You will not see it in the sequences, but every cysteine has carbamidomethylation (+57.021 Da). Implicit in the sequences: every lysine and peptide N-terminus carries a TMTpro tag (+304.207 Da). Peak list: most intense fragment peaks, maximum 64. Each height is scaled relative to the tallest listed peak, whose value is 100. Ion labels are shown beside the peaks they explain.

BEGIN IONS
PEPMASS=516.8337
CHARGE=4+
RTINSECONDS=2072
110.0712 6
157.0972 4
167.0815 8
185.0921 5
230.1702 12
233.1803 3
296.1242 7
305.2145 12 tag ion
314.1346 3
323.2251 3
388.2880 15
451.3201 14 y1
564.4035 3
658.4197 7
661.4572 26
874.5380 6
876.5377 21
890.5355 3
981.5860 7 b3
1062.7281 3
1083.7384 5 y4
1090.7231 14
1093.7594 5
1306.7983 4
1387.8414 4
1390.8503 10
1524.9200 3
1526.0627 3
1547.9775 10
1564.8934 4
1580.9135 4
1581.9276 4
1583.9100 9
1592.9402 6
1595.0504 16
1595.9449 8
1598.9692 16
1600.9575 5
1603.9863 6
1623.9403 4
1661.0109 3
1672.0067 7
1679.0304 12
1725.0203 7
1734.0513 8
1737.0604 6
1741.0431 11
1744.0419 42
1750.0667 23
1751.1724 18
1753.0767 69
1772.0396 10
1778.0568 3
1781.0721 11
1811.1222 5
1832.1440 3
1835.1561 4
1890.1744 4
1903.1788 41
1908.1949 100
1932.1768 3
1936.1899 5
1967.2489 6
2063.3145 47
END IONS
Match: EKDTVKK
Confidence: medium, 80%

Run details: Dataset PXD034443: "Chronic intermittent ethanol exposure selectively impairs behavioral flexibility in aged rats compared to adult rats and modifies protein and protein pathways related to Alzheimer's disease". The biological material was derived from Rattus norvegicus. Experimental condition: material: hippocampus; time: young adult (8 weeks old at start); tmt mix: ethanol gavage and water gavage rats; fraction: 11. Digestion: trypsin. Instrument: Q Exactive HF.